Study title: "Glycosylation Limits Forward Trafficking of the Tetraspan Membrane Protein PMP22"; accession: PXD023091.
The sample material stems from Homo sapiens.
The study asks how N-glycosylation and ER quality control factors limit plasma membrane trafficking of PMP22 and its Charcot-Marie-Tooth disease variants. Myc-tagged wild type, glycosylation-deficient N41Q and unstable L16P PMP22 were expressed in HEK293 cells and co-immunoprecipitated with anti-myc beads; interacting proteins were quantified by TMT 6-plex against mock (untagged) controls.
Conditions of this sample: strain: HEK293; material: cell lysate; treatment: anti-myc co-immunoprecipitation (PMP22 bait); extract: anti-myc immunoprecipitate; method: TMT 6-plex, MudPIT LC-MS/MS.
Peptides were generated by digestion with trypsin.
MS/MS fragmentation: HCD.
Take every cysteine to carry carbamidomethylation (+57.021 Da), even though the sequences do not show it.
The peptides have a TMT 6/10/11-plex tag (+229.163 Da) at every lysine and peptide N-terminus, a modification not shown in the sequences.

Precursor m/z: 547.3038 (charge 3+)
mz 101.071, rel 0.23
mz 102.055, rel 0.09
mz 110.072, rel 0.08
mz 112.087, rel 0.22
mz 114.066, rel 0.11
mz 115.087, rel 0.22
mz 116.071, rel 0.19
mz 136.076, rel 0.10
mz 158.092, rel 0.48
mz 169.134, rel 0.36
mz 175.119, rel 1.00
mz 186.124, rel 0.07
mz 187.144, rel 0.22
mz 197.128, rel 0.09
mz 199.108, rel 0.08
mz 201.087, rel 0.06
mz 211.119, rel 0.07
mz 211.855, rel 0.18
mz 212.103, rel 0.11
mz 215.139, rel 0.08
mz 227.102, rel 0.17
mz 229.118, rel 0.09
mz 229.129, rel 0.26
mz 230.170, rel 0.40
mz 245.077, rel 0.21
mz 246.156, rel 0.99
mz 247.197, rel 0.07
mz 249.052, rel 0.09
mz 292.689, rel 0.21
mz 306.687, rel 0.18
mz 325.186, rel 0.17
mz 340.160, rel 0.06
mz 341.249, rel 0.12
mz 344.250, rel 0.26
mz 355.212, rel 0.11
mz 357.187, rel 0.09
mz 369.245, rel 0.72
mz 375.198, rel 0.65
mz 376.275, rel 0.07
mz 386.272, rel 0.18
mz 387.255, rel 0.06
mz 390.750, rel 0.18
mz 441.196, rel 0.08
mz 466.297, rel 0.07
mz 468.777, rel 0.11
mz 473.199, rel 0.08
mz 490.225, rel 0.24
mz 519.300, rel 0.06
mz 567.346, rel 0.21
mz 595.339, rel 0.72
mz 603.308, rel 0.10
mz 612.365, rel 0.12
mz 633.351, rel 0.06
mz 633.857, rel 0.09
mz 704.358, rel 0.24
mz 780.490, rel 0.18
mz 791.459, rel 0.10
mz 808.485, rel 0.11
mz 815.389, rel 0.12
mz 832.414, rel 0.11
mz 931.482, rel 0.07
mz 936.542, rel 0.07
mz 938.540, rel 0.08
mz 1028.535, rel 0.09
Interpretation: RPEPVQTLDEAR
Reliability: 0.99
Mods: only the fixed ones; Molecular formula: C67[13C]4H119N20[15N]O23; Theoretical neutral mass: 1638.8892 Da; Error: +0.2 ppm; Intensity explained: 73%; Cleavages seen: 10 of 11; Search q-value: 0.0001; From protein: WD repeat domain-containing protein 83 (WDR83, Q9BRX9); Protein's organism: Homo sapiens
Assigned peaks:
  101.07 Imm-Q
  102.06 Imm-E
  112.09 Imm-R-NH3
  158.09 y1-NH3
  169.13 int(PV-CO)
  175.12 y1
  187.14 int(TL-CO)
  197.13 int(PV)
  199.11 int(PE-CO)
  201.09 int(EA)
  215.14 int(TL)
  227.10 int(PE)
  229.12 int(LD)
  229.13 y2-NH3
  230.17 intact tag
  245.08 int(DE)
  246.16 y2
  306.69 b3++
  325.19 int(PVQ)
  355.21 b4++
  357.19 y3-H2O
  375.20 y3
  386.27 b1
  466.30 b2-NH3
  468.78 b6++
  473.20 y4-NH3
  490.23 y4
  519.30 b7++
  595.34 b3-NH3
  603.31 y5
  612.37 b3
  633.35 b9++
  633.86 b9++ isotope
  704.36 y6
  780.49 a5
  791.46 b5-NH3
  808.49 b5
  815.39 y7-NH3
  832.41 y7
  931.48 y8
  936.54 b6
  1028.54 y9